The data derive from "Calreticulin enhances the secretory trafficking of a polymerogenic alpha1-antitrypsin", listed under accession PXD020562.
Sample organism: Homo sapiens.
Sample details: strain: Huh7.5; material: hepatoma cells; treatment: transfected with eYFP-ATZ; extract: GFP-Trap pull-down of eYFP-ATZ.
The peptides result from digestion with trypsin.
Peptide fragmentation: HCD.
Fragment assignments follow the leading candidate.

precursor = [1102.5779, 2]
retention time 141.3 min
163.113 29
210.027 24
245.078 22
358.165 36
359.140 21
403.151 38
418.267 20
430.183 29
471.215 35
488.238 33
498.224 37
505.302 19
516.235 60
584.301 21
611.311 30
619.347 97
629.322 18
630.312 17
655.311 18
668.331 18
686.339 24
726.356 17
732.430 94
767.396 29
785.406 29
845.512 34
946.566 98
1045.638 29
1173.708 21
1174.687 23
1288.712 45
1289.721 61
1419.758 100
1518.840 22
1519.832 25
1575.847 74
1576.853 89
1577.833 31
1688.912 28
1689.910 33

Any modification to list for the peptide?
Negative.

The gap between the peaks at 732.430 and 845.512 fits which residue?
The step is 113.082; leucine or isoleucine (L/I) has residue mass 113.084 and matches it.

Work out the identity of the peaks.
- y4, 418.267
- y5 +S, 505.302
- y6 +N, 619.347
- y7 +I, 732.430
- y8 +I, 845.512
- y9 +T, 946.566
- y10 +V, 1045.638
- y11 +Q, 1173.708
- y12 +D, 1288.712
- y13 +M, 1419.758
- y14 +V, 1518.840
- y15 +G, 1575.847
- y16 +L, 1688.912
- b4, 403.151
- b5 +L, 516.235
- b6 +L, 629.322
- b7 +G, 686.339
- b8 +V, 785.406
- b5-H2O, 498.224
- b6-H2O, 611.311
- b7-H2O, 668.331
- b8-H2O, 767.396
- a5, 488.238
- int. DE, 245.078
- int. DEL, 358.165
- y12 M+1, 1289.721
- y14 M+1, 1519.832
- y15 M+1, 1576.853
- y16 M+1, 1689.910

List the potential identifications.
GTDELLGVMDQVTIINSTLGK, firm, 99%

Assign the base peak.
m/z 1419.758 is y13: the last 13 residues (MDQVTIINSTLGK), charge 1+.

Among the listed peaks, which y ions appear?
y4, y5, y6, y7, y8, y9, y10, y11, y12, y13, y14, y15 and y16.